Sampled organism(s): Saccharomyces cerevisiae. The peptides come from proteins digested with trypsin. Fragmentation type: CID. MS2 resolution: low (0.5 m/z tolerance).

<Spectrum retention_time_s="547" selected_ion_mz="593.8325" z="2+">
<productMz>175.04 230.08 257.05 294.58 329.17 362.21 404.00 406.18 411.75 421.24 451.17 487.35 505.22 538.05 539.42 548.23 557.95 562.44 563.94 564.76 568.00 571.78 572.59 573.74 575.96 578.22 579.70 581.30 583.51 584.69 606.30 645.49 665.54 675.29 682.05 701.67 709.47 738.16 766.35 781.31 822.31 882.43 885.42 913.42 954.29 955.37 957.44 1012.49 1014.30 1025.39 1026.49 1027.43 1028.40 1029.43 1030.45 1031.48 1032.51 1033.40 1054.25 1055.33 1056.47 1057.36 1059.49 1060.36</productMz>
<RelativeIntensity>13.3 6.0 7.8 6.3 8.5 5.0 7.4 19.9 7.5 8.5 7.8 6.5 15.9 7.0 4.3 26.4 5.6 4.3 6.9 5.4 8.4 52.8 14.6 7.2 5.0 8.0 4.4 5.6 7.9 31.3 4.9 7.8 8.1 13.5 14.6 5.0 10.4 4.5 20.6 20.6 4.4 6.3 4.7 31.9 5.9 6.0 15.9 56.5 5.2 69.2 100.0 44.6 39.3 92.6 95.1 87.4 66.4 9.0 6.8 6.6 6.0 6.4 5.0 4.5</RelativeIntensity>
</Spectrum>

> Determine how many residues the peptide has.
Its length is 7 residues.

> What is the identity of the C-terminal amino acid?
Arginine, i.e. R.

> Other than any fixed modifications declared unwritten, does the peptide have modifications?
Yes. On the peptide: an iTRAQ 8-plex tag on the N-terminus and carbamidomethylation on C4.

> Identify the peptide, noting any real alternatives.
{"(itraq8)-TVTC(cam)FVR": "very high, 99%"}

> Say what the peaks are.
m/z 175.04: y1
m/z 257.05: y2-NH3
m/z 406.18: b1
m/z 421.24: y3
m/z 487.35: b2-H2O
m/z 505.22: b2
m/z 578.22: a3
m/z 581.30: y4
m/z 584.69: precursor-H2O^2
m/z 606.30: b3
m/z 766.35: b4
m/z 781.31: y6
m/z 885.42: a5
m/z 913.42: b5
m/z 1012.49: b6

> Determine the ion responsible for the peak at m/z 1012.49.
You are looking at b6 at m/z 1012.49, which corresponds to the first 6 residues (TVTCFV), charge 1+.

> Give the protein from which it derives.
T-complex protein 1 subunit epsilon (CCT5, P40413), residues 403 to 409.

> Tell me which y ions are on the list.
y1, y3, y4 and y6.

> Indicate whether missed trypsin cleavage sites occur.
Missed cleavages: none.